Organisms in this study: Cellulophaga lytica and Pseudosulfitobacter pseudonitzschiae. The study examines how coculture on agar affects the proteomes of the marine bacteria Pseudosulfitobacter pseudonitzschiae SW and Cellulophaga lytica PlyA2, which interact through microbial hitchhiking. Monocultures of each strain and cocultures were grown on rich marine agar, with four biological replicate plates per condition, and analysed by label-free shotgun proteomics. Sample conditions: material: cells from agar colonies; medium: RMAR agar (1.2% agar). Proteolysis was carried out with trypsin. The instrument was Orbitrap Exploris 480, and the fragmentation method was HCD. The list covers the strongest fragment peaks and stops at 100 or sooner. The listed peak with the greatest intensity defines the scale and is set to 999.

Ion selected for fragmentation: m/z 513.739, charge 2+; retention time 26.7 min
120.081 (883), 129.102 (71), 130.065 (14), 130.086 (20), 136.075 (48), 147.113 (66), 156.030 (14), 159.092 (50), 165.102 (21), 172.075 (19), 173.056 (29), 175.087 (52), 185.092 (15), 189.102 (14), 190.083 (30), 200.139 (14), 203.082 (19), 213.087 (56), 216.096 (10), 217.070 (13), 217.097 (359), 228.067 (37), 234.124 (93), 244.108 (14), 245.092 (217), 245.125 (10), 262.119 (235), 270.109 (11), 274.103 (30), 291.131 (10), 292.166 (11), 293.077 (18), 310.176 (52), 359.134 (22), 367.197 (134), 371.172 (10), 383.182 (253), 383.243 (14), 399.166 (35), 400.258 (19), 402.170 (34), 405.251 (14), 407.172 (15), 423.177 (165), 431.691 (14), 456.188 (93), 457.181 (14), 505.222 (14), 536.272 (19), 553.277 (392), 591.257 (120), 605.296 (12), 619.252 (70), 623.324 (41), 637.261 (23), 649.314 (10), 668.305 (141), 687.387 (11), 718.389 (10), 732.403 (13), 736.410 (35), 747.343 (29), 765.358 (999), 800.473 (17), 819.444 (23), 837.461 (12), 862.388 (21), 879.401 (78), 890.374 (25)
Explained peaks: {"147.113": "y1 +K", "310.176": "y2 +Y", "367.197": "y3 +G", "553.277": "y4 +W", "668.305": "y5 +D", "765.358": "y6 +P", "383.182": "y6(2+)", "879.401": "y7 +N", "262.119": "b2 +FN", "129.102": "y1-H2O", "130.086": "y1-NH3", "292.166": "y2-H2O", "747.343": "y6-H2O", "431.691": "y7-NH3(2+)", "244.108": "b2-H2O", "245.092": "b2-NH3", "456.188": "b4-H2O", "234.124": "a2", "505.222": "precursor-NH3(2+)", "185.092": "internal PD-CO", "213.087": "internal PD", "359.134": "internal DWG", "399.166": "internal PDW", "407.172": "internal WGY", "619.252": "internal PDWGY", "120.081": "immonium F", "136.075": "immonium Y", "159.092": "immonium W"}
Top candidate: FNPDWGYK, 0.99
Chemical formula: C50H63N11O13
Matched intensity: 75%
Cleavages seen: 7 of 7
From protein: TonB-dependent receptor plug (Celly_1082, F0REV6)
Measured neutral mass: 1025.463 Da